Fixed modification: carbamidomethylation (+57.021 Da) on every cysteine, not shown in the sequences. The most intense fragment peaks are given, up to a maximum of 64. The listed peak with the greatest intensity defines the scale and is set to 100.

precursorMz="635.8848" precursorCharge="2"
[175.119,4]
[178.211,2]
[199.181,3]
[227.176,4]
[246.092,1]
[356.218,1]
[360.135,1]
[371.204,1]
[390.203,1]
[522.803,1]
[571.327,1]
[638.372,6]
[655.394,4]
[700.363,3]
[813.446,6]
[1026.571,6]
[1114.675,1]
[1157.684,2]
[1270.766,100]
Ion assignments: 175.119 (y1), 655.394 (y5), 522.803 (y8(2+)), 1157.684 (y9), 227.176 (b2), 356.218 (b3), 638.372 (y5-NH3), 1026.571 (y8-H2O), 199.181 (a2), 1270.766 (precursor), 390.203 (internal-LEF)
Match: LLEFLPLNRR
Estimated probability: 99%
Mods: none
Theoretical neutral mass: 1269.7557 Da
Backbone bonds with an ion: 5 of 9
Measured neutral mass: 1269.755 Da
Order taken from the database: F4-L5, P6-R9

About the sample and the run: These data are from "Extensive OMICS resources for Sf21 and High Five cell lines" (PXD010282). Organisms in this study: Spodoptera frugiperda and Trichoplusia ni. Sample conditions: strain: High Five; material: cells; extract: tryptic peptides, high pH reversed-phase prefractionated; method: MaxQuant Andromeda peak list, HCD FTMS. Digested with trypsin. The peak lists were processed by MaxQuant, which moves fragments of known charge to their 1+ m/z.